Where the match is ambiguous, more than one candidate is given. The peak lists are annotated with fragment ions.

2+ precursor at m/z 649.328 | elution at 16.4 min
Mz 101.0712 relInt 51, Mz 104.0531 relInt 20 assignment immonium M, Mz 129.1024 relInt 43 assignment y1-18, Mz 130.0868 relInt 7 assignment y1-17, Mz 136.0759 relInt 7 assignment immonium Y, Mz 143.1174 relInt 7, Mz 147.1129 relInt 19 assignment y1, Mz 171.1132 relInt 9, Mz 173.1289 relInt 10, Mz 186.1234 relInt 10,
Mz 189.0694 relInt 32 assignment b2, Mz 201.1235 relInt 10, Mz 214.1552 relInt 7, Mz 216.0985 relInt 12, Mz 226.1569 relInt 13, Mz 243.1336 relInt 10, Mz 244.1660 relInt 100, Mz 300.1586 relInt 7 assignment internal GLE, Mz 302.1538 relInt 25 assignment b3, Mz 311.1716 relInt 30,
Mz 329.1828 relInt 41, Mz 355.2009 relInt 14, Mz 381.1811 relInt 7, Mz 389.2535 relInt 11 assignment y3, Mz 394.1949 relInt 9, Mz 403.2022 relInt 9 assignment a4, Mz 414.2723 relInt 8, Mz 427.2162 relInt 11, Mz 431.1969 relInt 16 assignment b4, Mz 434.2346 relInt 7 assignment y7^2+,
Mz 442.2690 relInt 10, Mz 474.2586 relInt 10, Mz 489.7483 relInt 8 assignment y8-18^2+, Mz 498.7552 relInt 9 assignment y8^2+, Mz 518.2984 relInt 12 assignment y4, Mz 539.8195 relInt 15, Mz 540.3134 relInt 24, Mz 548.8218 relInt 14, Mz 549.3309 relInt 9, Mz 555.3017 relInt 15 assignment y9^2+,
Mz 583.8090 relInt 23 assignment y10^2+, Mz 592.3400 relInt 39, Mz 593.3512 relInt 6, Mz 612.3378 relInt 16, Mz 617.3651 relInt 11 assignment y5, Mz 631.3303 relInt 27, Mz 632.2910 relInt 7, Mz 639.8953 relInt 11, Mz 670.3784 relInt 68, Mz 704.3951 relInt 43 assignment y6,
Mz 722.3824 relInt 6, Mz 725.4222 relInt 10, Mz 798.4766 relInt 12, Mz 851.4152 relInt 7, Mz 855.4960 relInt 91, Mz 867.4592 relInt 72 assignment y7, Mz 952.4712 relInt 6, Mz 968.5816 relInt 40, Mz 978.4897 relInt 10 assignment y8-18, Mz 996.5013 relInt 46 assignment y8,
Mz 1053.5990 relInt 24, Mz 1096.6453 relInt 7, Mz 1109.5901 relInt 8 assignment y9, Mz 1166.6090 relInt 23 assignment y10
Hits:
#1 MGLEYSVENKK: firm, 99%
Formula: C56H92N14O19S; Theoretical neutral mass: 1296.6384 Da; Matched intensity: 37%; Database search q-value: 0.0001; Protein: Signal recognition particle 19 kDa protein (srp19, Q6LY84); Position in protein: 44-54; Protein's organism: Methanococcus maripaludis; Observed mass: 1296.641 Da; Residues whose order the peaks leave open: N9-K10

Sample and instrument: Organisms in this study: Nitratidesulfovibrio vulgaris str. Hildenborough and Methanococcus maripaludis S2. Peptides were generated by digestion with trypsin. How were the spectra acquired? On Orbitrap Exploris 480, using HCD.